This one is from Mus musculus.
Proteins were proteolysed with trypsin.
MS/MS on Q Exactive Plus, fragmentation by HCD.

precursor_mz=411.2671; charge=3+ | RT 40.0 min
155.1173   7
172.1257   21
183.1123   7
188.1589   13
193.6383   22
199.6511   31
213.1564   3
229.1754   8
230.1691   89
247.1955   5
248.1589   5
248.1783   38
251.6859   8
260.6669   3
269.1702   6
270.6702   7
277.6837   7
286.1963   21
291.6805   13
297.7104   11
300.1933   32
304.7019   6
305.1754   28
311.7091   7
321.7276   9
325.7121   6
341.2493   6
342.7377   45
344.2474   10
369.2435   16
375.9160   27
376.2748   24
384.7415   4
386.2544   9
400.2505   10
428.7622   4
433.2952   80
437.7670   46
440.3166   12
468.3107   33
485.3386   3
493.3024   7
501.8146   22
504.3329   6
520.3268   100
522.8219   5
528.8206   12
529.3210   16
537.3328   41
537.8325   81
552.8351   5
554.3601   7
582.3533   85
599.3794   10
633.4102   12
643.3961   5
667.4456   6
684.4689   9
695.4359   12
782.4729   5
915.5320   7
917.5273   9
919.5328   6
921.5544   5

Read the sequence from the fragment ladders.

With a charge of 3+, the precursor at m/z 411.2671 amounts to 1230.779 Da as a neutral molecule.

Beginning at water plus a proton (19.018), read the y ions from the C-terminus:
y1 376.2748: +357.2570 = K(+229.16)
y2 433.2952: +57.0204 = G
y3 520.3268: +87.0316 = S
y4 633.4102: +113.0834 = L/I
Last y ion to MH+: 598.38 = an unread stretch

The b-ion series, read from the N-terminus, with a start of 1.007 (one proton):
b2 485.3386: +484.3313 = a gap consistent with R + V, after taking off the terminal +229.16
b3 599.3794: +114.0408 = N

These steps get as far as <gap 484.3313>NLSGK(tmt), leaving the gaps open. Leu and Ile weigh the same, so both are written L.

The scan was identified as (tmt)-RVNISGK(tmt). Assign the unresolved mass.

(tmt)-RV accounts for the 484.3313 gap (calc. 484.332).
Its calculated mass is 1230.781 Da, and the precursor gives 1230.779.

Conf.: 99%
Ion assignments: b(1)++ (193.64); whole tag (230.17); y(3)++ (260.67); b(3)-NH3++ (291.68); b(3)++ (300.19); y(1) (376.27); b(5)++ (400.25); b(6)++ (428.76); y(2) (433.30); b(2)-NH3 (468.31); b(2) (485.34); y(3) (520.33); b(3)-NH3 (582.35); b(3) (599.38); y(4) (633.41); b(4)-NH3 (695.44); b(5)-NH3 (782.47)